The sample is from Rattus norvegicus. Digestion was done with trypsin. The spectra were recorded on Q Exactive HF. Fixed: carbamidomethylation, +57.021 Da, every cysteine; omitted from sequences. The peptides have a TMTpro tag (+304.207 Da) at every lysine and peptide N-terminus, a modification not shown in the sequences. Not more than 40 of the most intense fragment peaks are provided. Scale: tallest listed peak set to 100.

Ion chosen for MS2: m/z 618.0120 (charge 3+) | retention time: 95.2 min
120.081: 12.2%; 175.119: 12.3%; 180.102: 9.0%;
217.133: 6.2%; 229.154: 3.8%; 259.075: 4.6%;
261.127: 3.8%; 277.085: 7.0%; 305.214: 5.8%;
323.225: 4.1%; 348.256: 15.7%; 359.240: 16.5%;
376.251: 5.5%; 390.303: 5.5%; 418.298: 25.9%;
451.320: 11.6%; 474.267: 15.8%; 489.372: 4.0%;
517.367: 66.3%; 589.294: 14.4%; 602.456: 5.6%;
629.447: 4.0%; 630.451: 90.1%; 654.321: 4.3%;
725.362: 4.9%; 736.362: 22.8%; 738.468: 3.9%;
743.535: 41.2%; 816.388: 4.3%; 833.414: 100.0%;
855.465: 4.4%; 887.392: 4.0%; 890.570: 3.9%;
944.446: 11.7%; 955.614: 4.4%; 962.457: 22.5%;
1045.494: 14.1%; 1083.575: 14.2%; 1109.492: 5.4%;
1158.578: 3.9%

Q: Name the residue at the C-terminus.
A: Arginine, written R.

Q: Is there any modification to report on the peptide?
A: Yes, specifically oxidation on M5.

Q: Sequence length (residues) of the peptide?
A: Peptide length = 13 residues.

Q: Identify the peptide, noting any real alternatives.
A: LVILM(+15.99)EPFDDALR
How sure: confident, 99%
Could also be: -

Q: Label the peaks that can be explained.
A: 120.08 imm. F, 175.12 y1, 259.08 M(+15.99)E-H2O internal, 261.13 LM(+15.99) internal, 277.09 M(+15.99)E internal, 305.21 tag ion, 359.24 y3, 390.30 a1, 418.30 b1, 474.27 y4, 489.37 a2, 517.37 b2, 589.29 y5, 602.46 a3, 630.45 b3, 736.36 y6, 743.54 b4, 816.39 y7-NH3, 833.41 y7, 890.57 b5, 944.45 y8-H2O, 955.61 b6-CH4SO, 962.46 y8, 1045.49 y9-CH4SO, 1109.49 y9, 1158.58 y10-CH4SO

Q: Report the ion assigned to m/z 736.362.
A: m/z 736.362 is y6: the last 6 residues (FDDALR), charge 1+.